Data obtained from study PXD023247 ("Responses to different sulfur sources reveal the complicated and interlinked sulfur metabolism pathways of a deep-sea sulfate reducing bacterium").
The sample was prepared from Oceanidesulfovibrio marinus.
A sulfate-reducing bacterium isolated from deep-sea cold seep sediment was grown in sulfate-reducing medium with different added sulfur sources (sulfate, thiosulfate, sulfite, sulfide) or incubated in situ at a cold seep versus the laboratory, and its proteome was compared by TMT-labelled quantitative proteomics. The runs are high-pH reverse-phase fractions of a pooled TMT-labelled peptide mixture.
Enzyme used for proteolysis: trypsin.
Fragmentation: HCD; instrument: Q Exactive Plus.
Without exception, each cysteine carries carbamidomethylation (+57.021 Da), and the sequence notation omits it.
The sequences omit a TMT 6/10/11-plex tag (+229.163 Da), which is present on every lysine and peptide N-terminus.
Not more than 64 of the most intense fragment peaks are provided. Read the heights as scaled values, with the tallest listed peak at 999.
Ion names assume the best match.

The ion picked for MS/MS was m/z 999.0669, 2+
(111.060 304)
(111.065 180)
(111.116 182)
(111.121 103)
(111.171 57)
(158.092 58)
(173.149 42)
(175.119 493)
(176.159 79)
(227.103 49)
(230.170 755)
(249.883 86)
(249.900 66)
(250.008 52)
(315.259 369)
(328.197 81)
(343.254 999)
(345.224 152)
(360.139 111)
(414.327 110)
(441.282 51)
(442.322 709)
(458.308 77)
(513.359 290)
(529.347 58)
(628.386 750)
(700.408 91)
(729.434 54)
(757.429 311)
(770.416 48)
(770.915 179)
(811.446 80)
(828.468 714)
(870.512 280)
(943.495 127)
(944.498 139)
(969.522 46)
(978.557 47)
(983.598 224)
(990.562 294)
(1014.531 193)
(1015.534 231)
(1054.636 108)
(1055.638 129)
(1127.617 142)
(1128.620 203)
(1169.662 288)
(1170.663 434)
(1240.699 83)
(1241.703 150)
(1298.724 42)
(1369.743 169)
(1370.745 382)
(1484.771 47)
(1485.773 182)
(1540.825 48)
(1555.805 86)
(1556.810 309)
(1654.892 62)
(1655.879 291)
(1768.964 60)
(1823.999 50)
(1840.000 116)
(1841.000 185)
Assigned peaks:
y1 +R	175.119
y3 +GI	345.224
y4 +L	458.308
y5 +A	529.347
y7 +GN	700.408
y8 +Q	828.468
y9 +D	943.495
y10 +A	1014.531
y11 +L	1127.617
y12 +L	1240.699
y13 +E	1369.743
y14 +D	1484.771
y15 +A	1555.805
b1 +L	343.254
b2 +V	442.322
b3 +A	513.359
b4 +D	628.386
b5 +E	757.429
b6 +L	870.512
b7 +L	983.598
b8 +A	1054.636
b9 +D	1169.662
y1-NH3	158.092
y3-NH3	328.197
y4-NH3	441.282
y8-NH3	811.446
a1	315.259
a2	414.327
a5	729.434
tag ion	230.170
y9 iso1	944.498
y10 iso1	1015.534
b8 iso1	1055.638
Possible peptides:
* LVADELLADQGNALGIR 99%
Calculated monoisotopic mass: 1996.1156 Da; Share of listed intensity explained: 66%; Backbone bonds with an ion: 14 of 16; Protein: Periplasmic chaperone PpiD (DQK91_00200, A0A6P1ZM27); Protein positions: 90-106; Taxon: Oceanidesulfovibrio marinus; Measured neutral mass: 1996.119 Da; Stretches of unproven order: G11-N12, G15-I16